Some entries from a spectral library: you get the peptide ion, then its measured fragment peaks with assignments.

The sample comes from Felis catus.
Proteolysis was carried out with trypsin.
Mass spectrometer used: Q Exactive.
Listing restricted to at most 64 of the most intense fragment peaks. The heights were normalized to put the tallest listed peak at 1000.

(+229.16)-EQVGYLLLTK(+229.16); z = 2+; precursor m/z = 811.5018
peak 110.072 97
peak 120.081 315
peak 133.043 37
peak 136.076 156 = Imm-Y
peak 173.150 37
peak 175.119 45
peak 175.157 72
peak 185.093 35
peak 186.153 33
peak 188.160 85
peak 229.168 46
peak 230.171 1000 = whole tag
peak 245.182 34
peak 248.181 127
peak 284.072 55
peak 301.208 49
peak 304.043 56
peak 330.272 34
peak 331.220 118 = a1
peak 343.256 44
peak 359.213 201 = b1
peak 369.723 45
peak 372.245 136
peak 375.079 82
peak 376.277 392 = y1
peak 463.311 47
peak 473.333 154
peak 477.324 177 = y2
peak 487.271 206 = b2
peak 490.321 48 = y6++
peak 530.351 121
peak 556.330 90
peak 558.346 97 = a3
peak 586.341 103 = b3
peak 590.409 96 = y3
peak 600.392 38
peak 643.362 105 = b4
peak 648.392 100
peak 655.397 77
peak 659.409 91
peak 703.499 76 = y4
peak 707.873 109
peak 713.481 34
peak 738.434 76
peak 756.448 150
peak 761.476 53
peak 778.431 89 = a5
peak 792.400 40
peak 802.487 42
peak 802.987 57 = p-NH3++
peak 806.427 139 = b5
peak 816.577 66 = y5
peak 841.531 41
peak 869.528 81
peak 919.510 138 = b6
peak 1016.604 55
peak 1032.591 143 = b7
peak 1036.662 99 = y7
peak 1145.688 65 = b8
peak 1263.790 36 = y9
peak 1392.833 36
peak 1463.874 58
peak 1464.864 102
peak 1467.862 50
Reliability: very strong

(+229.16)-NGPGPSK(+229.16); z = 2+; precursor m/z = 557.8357
peak 100.104 22
peak 110.072 227
peak 116.071 32
peak 155.082 23
peak 158.094 22
peak 173.150 73
peak 175.119 209
peak 175.157 41
peak 176.160 76
peak 186.152 31
peak 188.160 46
peak 215.129 32
peak 229.168 32
peak 230.170 1000 = whole tag
peak 248.181 144
peak 287.193 28
peak 316.220 99 = a1
peak 344.214 282 = b1
peak 370.176 31
peak 373.239 80 = a2
peak 376.276 279 = y1
peak 388.242 43
peak 401.234 133 = b2
peak 416.235 107
peak 463.311 27 = y2
peak 489.357 80
peak 490.367 28
peak 498.285 25 = b3
peak 525.304 42
peak 548.827 70 = p-H2O++
peak 549.322 170 = p-NH3++
peak 553.292 86
peak 555.305 95 = b4
peak 560.365 93 = y3
peak 617.380 84 = y4
peak 624.331 84
peak 714.433 138 = y5
peak 771.455 181 = y6
peak 885.508 36
peak 940.515 78
peak 943.516 32
peak 954.550 44
peak 955.556 98
peak 956.550 277
peak 960.541 157
Reliability: very strong

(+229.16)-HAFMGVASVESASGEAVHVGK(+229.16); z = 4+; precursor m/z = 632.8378
peak 102.055 102 = Imm-E
peak 104.053 139 = Imm-M
peak 110.071 473 = Imm-H
peak 120.081 364 = Imm-F
peak 133.043 74
peak 136.076 179
peak 157.097 70 = int. GV
peak 159.076 110 = int. AS
peak 159.112 260 = int. SV-CO
peak 175.118 92
peak 187.070 72 = int. GE
peak 187.107 132 = int. SV
peak 199.071 86
peak 201.123 75 = int. VE-CO
peak 209.139 129 = int. VH-CO
peak 229.118 82 = int. VE
peak 230.170 759 = whole tag
peak 237.134 161 = int. VH
peak 240.134 82
peak 248.180 86
peak 258.108 96 = int. GEA
peak 274.102 91 = int. SGE
peak 279.173 302
peak 293.170 208 = b3++
peak 335.214 225 = y4++
peak 343.253 61
peak 345.139 103 = int. ASGE
peak 358.691 123 = b4++
peak 367.228 214 = b1
peak 376.275 416 = y1
peak 387.201 864 = b5++
peak 400.292 67
peak 414.158 63
peak 420.264 63 = y6++
peak 422.738 310
peak 433.296 1000 = y2
peak 436.736 176 = b6++
peak 438.265 401 = b2
peak 442.320 61
peak 472.257 110 = b7++
peak 473.327 237
peak 506.764 301 = b8-H2O++
peak 513.297 111 = y8++
peak 532.364 690 = y3
peak 556.814 143 = y9++
peak 557.329 96
peak 562.338 65
peak 564.354 88
peak 585.333 429 = b3
peak 592.330 74 = y10++
peak 635.850 152 = y11++
peak 669.423 524 = y4
peak 691.366 94 = y12-H2O++
peak 700.372 156 = y12++
peak 716.371 161 = b4
peak 763.410 85
peak 768.492 148 = y5
peak 773.394 616 = b5
peak 775.385 65
peak 839.521 66 = y6
peak 844.456 70
peak 872.463 168 = b6
peak 1012.516 98 = b8-H2O
peak 1108.615 64
Reliability: very strong

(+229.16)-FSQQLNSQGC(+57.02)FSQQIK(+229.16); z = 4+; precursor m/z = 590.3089
peak 101.071 301 = Imm-Q
peak 102.055 49
peak 105.066 59
peak 110.071 88
peak 112.087 74
peak 120.081 491 = Imm-F
peak 133.043 107 = Imm-C(cam)
peak 136.075 165
peak 158.092 52 = int. QG-CO
peak 175.119 214
peak 175.156 50
peak 181.060 50
peak 186.087 52 = int. QG
peak 188.159 48
peak 197.128 97
peak 198.088 52 = int. SQ-H2O
peak 202.082 64 = int. NS
peak 216.097 154 = int. SQ
peak 218.059 87 = int. GC(+57.02)
peak 230.170 656 = whole tag
peak 240.097 81
peak 248.180 112
peak 287.662 141
peak 296.666 56
peak 300.206 51
peak 305.181 65
peak 329.089 57
peak 343.253 63
peak 360.696 58
peak 376.275 1000 = y1
peak 377.236 161 = b1
peak 393.232 52
peak 446.257 58 = b2-H2O
peak 463.284 52
peak 464.269 231 = b2
peak 473.329 85
peak 481.296 114
peak 489.358 467 = y2
peak 511.771 208
peak 551.790 56
peak 559.804 142
peak 560.797 125
peak 564.338 82 = a3
peak 572.323 74
peak 574.318 59 = b3-H2O
peak 580.815 68
peak 581.310 128
peak 592.328 350 = b3
peak 600.392 127 = y3-NH3
peak 609.352 81
peak 617.417 222 = y3
peak 685.406 52
peak 692.393 113 = a4
peak 720.386 470 = b4
peak 728.453 67 = y4-NH3
peak 745.484 52
peak 805.475 51 = a5
peak 832.507 99 = y5
peak 833.469 123 = b5
peak 836.472 57
peak 947.516 87 = b6
peak 1021.570 84
peak 1022.578 92
peak 1024.576 55
Reliability: very strong

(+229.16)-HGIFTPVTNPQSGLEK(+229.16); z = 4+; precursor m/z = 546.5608
peak 101.071 40 = Imm-Q
peak 102.056 39 = Imm-E
peak 110.072 228 = Imm-H
peak 115.087 370
peak 120.081 1000 = Imm-F
peak 136.076 66
peak 143.118 90
peak 159.092 84
peak 169.134 315 = int. PV-CO
peak 173.150 42
peak 175.119 82
peak 175.156 77
peak 184.119 104 = b1++
peak 195.077 80
peak 197.129 160 = int. PV
peak 198.123 60 = int. PQ-CO
peak 212.629 100 = b2++
peak 216.098 70 = int. TN
peak 226.119 343 = int. PQ
peak 230.170 708 = whole tag
peak 248.181 271
peak 255.174 466
peak 269.171 81 = b3++
peak 280.165 322 = int. TPV-H2O
peak 298.177 71 = int. TPV
peak 313.151 89 = int. TNP
peak 328.707 81
peak 331.219 68
peak 336.707 87
peak 342.705 102 = b4++
peak 367.230 110 = b1
peak 371.216 110
peak 376.276 842 = y1
peak 384.224 359 = b5-H2O++
peak 393.228 200 = b5++
peak 394.210 76
peak 412.220 61 = int. PVTN
peak 415.225 106
peak 419.744 137
peak 424.251 431 = b2
peak 432.754 65 = b6-H2O++
peak 433.300 43
peak 441.757 115 = b6++
peak 444.302 104
peak 473.326 117
peak 485.772 83 = y7-NH3++
peak 487.308 126 = y2-H2O
peak 494.284 41 = y7++
peak 505.319 620 = y2
peak 509.339 127 = a3
peak 532.807 102 = b8-H2O++
peak 537.336 564 = b3
peak 598.378 127
peak 618.399 113 = y3
peak 656.409 64 = a4
peak 675.424 288 = y4
peak 684.404 254 = b4
peak 741.426 115
peak 745.444 66
peak 762.457 507 = y5
peak 767.441 218 = b5-H2O
peak 785.449 331 = b5
peak 873.482 76 = y6-NH3
peak 987.562 85 = y7
Reliability: very strong